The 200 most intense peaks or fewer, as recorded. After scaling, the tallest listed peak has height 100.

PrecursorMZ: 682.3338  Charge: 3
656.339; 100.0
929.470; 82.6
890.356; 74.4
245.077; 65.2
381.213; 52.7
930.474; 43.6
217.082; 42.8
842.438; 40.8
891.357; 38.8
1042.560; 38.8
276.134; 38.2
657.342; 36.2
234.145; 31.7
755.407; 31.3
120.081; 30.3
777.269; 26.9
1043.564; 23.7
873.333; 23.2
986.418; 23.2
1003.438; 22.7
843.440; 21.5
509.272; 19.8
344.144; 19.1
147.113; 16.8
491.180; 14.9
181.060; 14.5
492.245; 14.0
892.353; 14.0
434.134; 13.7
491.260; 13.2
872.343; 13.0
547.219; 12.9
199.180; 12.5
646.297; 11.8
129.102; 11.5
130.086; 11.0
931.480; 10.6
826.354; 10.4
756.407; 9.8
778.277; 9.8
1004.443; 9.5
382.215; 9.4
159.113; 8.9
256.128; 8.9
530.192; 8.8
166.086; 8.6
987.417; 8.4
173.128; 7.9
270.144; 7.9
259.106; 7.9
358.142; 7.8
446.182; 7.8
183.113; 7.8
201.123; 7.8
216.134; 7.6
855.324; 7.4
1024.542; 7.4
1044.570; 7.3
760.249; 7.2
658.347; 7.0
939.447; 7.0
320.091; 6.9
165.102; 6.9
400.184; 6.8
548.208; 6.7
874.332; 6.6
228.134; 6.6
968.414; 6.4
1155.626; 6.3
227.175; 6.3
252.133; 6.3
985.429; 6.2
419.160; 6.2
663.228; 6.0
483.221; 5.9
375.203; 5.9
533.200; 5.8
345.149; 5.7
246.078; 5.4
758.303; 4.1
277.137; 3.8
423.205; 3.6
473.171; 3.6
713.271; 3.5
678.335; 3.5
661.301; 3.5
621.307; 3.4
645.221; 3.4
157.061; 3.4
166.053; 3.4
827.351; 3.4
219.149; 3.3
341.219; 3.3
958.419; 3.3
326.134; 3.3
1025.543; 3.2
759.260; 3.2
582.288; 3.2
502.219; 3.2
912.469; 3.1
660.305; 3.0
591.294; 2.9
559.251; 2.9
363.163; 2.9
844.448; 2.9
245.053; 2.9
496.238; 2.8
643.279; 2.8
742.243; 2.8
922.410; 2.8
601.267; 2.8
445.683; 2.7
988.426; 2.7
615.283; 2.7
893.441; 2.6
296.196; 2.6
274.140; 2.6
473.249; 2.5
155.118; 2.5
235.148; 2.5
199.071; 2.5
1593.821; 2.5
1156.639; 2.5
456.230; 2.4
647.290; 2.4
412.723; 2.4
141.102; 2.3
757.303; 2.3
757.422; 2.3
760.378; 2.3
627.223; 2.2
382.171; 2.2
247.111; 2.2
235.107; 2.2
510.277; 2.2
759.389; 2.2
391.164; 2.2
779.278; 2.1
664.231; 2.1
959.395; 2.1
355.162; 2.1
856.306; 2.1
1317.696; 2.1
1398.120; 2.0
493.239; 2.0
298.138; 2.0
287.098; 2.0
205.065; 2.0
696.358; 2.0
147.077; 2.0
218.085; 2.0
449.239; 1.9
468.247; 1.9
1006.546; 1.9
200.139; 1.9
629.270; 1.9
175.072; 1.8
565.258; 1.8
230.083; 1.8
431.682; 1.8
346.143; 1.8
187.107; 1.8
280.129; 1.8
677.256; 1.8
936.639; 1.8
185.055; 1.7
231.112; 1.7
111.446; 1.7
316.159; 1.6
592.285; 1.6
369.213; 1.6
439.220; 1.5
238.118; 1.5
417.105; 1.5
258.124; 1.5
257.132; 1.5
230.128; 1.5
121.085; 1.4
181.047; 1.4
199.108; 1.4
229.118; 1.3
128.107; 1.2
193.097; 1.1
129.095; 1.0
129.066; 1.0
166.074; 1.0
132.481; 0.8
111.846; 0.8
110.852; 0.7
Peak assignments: y1 +K at 147.113 | y2 +S at 234.145 | y3 +F at 381.213 | y4 +Q at 509.272 | y5 +F at 656.339 | y6 +V at 755.407 | y7 +S at 842.438 | y8 +S at 929.470 | y9 +L at 1042.560 | b2 +DE at 245.077 | b3 +V at 344.144 | b4 +M[Oxidation] at 491.180 | b6 +GD at 663.228 | b7 +N at 777.269 | b8 +L at 890.356 | b9 +L at 1003.438 | y1-H2O at 129.102 | y1-NH3 at 130.086 | y2-H2O at 216.134 | y4-H2O at 491.260 | y4-NH3 at 492.245 | y7-H2O++ at 412.723 | y8-H2O++ at 456.230 | y9-H2O at 1024.542 | b3-H2O at 326.134 | b4-H2O at 473.171 | b5-H2O at 530.192 | b6-H2O at 645.221 | b7-CH4SO at 713.271 | b7-H2O at 759.260 | b7-NH3 at 760.249 | b8-CH4SO at 826.354 | b8-H2O at 872.343 | b8-NH3 at 873.333 | b9-H2O at 985.429 | b9-NH3 at 986.418 | a2 at 217.082 | int(SS-CO) at 147.077 | int(SS-H2O) at 157.061 | int(SV-CO) at 159.113 | int(LS-CO) at 173.128 | int(SS) at 175.072 | int(LS-H2O) at 183.113 | int(SV) at 187.107 | int(LL-CO) at 199.180 | int(NL-CO) at 200.139 | int(LS) at 201.123 | int(M[Oxidation]G) at 205.065 | int(LL) at 227.175 | int(NL) at 228.134 | int(EV) at 229.118 | int(FS) at 235.107 | int(VM[Oxidation]) at 247.111 | int(SSV-H2O) at 256.128 | int(SSV) at 274.140 | int(FQ) at 276.134 | int(GDN) at 287.098 | int(M[Oxidation]GD) at 320.091 | int(NLL) at 341.219 | int(QFS) at 363.163 | int(VFQ) at 375.203 | int(GDNL) at 400.184 | int(VM[Oxidation]GD) at 419.160 | int(FQF) at 423.205 | int(M[Oxidation]GDN) at 434.134 | imm. F at 120.081 | imm. F iso1 at 121.085 | a2 iso1 at 218.085 | y2 iso1 at 235.148 | b2 iso1 at 246.078 | int(SSV-H2O) iso1 at 257.132 | int(FQ) iso1 at 277.137 | b3 iso1 at 345.149 | y3 iso1 at 382.215 | y4 iso1 at 510.277 | y5 iso1 at 657.342 | y5 iso2 at 658.347 | b6 iso1 at 664.231 | y6 iso1 at 756.407 | b7 iso1 at 778.277 | b7 iso2 at 779.278 | b8-CH4SO iso1 at 827.351 | y7 iso1 at 843.440 | y7 iso2 at 844.448 | b8-NH3 iso1 at 874.332 | b8 iso1 at 891.357 | b8 iso2 at 892.353 | y8 iso1 at 930.474 | y8 iso2 at 931.480 | b9-NH3 iso1 at 987.417 | b9-NH3 iso2 at 988.426 | b9 iso1 at 1004.443 | y9-H2O iso1 at 1025.543 | y9 iso1 at 1043.564 | y9 iso2 at 1044.570
Proposed sequence: DEVM[Oxidation]GDNLLLSSVFQFSK - confident, 99%
Chemical formula: C90H141N21O31S
Precursor error: -1.3 ppm
Matched intensity: 82%
Precursor neutral mass: 2043.980 Da
Order taken from the database: D1-E2, G5-D6

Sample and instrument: Sample origin: Homo sapiens. Digestion of the proteins employed trypsin. Fragmentation | HCD.